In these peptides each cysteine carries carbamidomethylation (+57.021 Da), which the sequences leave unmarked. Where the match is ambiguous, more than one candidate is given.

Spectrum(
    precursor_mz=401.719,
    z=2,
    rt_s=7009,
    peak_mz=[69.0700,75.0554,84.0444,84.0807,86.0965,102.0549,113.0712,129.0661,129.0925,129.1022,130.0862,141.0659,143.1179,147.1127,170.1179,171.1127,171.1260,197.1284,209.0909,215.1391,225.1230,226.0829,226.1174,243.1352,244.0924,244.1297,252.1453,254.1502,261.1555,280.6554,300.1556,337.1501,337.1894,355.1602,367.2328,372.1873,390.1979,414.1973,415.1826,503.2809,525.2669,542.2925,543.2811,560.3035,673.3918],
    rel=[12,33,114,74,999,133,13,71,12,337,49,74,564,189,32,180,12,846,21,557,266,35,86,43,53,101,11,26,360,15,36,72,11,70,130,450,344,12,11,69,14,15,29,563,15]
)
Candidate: ELGIENK [tentative, 50%] or ELGLENK [tentative, 45%]
Observed mass: 801.423 Da
Labelled peaks, taking the likeliest candidate:
ion	m/z
E-H2O immonium	84.0444
K-NH3 immonium	84.0807
L/I immonium	86.0965
a1+	102.0549
y1-H2O+	129.1022
y1-NH3+	130.0862
internal LG-CO	143.1179
y1+	147.1127
internal LG	171.1127
a2+	215.1391
b2-H2O+	225.1230
internal EN-H2O	226.0829
b2+	243.1352
internal EN	244.0924
y2-NH3+	244.1297
y4++	252.1453
y2+	261.1555
y5++	280.6554
b3+	300.1556
y3-H2O+	372.1873
y3+	390.1979
internal GIEN	414.1973
y4+	503.2809
y5-NH3+	543.2811
y5+	560.3035
y6+	673.3918

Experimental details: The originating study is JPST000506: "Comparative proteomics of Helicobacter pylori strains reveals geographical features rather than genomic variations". Protein digestion was performed with trypsin.